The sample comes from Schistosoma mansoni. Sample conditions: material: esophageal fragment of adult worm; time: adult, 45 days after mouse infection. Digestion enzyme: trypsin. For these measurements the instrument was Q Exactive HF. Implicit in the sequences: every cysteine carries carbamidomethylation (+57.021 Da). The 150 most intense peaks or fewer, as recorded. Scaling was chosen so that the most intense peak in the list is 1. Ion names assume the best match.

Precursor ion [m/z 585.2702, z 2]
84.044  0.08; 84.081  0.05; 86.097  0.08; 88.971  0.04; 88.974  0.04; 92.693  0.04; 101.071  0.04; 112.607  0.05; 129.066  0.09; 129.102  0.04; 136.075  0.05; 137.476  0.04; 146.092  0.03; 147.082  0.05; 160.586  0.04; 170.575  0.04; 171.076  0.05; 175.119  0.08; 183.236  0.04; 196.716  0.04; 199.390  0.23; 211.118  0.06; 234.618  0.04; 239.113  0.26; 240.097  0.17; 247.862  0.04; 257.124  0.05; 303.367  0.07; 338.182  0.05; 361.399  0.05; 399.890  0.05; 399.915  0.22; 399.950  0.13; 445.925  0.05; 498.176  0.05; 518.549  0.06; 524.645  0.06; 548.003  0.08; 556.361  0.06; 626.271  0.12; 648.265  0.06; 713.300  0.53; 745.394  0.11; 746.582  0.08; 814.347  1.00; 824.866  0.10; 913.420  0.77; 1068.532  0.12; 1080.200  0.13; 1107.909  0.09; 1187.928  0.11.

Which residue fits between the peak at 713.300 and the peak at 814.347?
Gap: 101.047 | Match: threonine (T) | Residue mass: 101.048

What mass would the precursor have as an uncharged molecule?
The neutral mass is 1168.526 Da, from (m/z − 1.00728) × 2.

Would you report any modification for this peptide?
No, there is none to report.

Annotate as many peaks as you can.
y1 +R: 175.12
y4 +YCQ: 626.27
y5 +S: 713.30
y6 +T: 814.35
y7 +V: 913.42
b2 +QQ: 257.12
b2-H2O: 239.11
b2-NH3: 240.10
b3-H2O: 338.18
a1: 101.07
imm(Q-NH3): 84.04
imm(Y): 136.08

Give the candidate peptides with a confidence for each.
QQVTSYCQR
ID confidence: firm
Also possible: none

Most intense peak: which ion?
mz=814.347; ion=y6; description=the last 6 residues (TSYCQR), charge 1+

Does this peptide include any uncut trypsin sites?
No missed sites.

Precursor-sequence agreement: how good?
The calculated value is m/z 585.2720, and the resulting error is -3.1 ppm.